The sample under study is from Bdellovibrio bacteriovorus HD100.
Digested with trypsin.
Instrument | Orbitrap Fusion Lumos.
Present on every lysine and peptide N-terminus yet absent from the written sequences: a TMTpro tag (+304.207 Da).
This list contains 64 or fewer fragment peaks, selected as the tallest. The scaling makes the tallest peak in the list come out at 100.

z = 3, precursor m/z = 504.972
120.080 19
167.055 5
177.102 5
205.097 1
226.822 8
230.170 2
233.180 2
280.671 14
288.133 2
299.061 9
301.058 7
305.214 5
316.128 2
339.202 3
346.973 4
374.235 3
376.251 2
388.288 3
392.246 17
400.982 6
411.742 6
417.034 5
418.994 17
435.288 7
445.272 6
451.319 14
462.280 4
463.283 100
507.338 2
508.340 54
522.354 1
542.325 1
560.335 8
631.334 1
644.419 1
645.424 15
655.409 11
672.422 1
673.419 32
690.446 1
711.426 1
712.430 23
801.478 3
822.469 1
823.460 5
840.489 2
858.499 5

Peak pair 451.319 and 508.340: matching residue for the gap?
With a residue mass of 57.021, glycine (G) matches the gap of 57.021.

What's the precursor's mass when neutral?
1511.894 Da, from (m/z − 1.00728) × 3.

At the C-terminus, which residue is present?
Lysine, symbol K.

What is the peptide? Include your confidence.
SAPIQGFGK
Confidence in the match: very strong

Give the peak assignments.
463.283 b2; 508.340 y2; 673.419 b4; 712.430 y4; 120.080 imm(F); 392.246 b1; 645.424 a4; 451.319 y1; 655.409 y3; 560.335 b3; 435.288 a2; 445.272 b2-H2O; 858.499 b6; 823.460 y5-NH3; 305.214 whole tag; 177.102 int(GF-CO); 801.478 b5; 339.202 int(PIQ); 840.489 y5; 205.097 int(GF); 542.325 b3-H2O

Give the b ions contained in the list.
b1, b2, b3, b4, b5 and b6.

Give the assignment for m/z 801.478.
The peak at m/z 801.478 is b5: the first 5 residues (SAPIQ), charge 1+.

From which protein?
Aspartate carbamoyltransferase (pyrB, Q6MPJ8), residues 35 to 43.